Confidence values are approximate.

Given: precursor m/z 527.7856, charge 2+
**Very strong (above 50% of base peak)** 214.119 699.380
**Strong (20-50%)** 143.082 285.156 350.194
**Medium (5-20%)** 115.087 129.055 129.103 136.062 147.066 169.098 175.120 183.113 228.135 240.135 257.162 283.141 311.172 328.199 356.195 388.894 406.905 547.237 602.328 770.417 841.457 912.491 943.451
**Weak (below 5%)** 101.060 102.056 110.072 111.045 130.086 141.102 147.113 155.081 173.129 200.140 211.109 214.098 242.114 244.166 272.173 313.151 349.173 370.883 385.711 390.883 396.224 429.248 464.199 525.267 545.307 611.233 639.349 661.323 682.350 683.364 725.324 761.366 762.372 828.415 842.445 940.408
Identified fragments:
| m/z | ion |
|---|---|
| 175.120 | y1 +R |
| 545.307 | y5 |
| 602.328 | y6 +G |
| 699.380 | y7 +P |
| 350.194 | y7(2+) |
| 770.417 | y8 +A |
| 385.711 | y8(2+) |
| 841.457 | y9 +A |
| 912.491 | y10 +A |
| 143.082 | b2 +AA |
| 214.119 | b3 +A |
| 285.156 | b4 +A |
| 356.195 | b5 +A |
| 682.350 | y7-17 |
| 115.087 | a2 |
| 257.162 | a4 |
| 328.199 | a5 |
| 141.102 | AP-28 internal |
| 155.081 | PG internal |
| 169.098 | AP internal |
| 240.135 | AAP internal |
| 283.141 | APGG internal |
| 311.172 | AAAP internal |
| 396.224 | PGGAI internal |
| 525.267 | PGGAIE internal |
| 102.056 | immonium E |
Leading candidate: AAAAAPGGAIER (99%)
Chemical formula: C44H75N15O15
Theoretical neutral mass: 1053.5567 Da
Matched intensity: 73%
Cleavages seen: 7 of 11
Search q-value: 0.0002
From protein: ATP synthase subunit b, mitochondrial (ATPsynB, Q94516)
Residues: 23-34
Organism: Drosophila melanogaster
Termini: one end was not made by the enzyme

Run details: Species of origin: Drosophila melanogaster. enzyme=trypsin. Recorded with HCD fragmentation (instrument: Q Exactive).